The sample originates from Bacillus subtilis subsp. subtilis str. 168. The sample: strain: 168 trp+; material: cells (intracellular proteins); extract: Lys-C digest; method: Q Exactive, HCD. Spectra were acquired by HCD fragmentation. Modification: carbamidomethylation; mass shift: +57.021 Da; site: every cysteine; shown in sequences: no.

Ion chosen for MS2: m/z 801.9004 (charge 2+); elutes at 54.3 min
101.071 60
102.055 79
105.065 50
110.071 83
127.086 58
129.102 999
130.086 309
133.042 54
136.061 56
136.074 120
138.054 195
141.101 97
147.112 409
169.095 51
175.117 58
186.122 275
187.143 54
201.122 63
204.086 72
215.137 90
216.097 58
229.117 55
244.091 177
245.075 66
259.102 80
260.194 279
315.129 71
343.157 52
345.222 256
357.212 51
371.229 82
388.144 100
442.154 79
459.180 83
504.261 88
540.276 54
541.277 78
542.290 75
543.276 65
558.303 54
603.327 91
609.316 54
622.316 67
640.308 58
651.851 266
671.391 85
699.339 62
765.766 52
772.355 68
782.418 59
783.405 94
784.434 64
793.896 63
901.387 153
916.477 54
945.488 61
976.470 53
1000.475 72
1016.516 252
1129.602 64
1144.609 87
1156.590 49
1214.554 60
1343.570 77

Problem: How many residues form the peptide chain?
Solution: A total of 15 residues.

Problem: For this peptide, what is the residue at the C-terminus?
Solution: Residue: lysine (K).

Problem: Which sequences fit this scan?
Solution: SGNEAKANEVVDEIK
Conf.: confident

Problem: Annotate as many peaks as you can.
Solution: 102.055 Imm-E, 129.102 y1-18, 130.086 y1-17, 147.112 y1, 259.102 b3, 260.194 y2, 315.129 int(NEA), 343.157 int(NEV), 371.229 y3-18, 388.144 b4, 442.154 b5-17, 459.180 b5, 504.261 y4, 603.327 y5, 640.308 b7-18, 772.355 b8, 901.387 b9, 945.488 y8, 1000.475 b10, 1016.516 y9, 1144.609 y10, 1214.554 b12

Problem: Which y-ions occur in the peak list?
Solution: y1, y2, y4, y5, y8, y9 and y10.

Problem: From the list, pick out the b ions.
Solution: b3, b4, b5, b8, b9, b10 and b12.

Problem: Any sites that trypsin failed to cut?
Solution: missed=1; after K6.

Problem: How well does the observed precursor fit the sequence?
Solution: A theoretical m/z of 801.9021 puts the error at -2.1 ppm.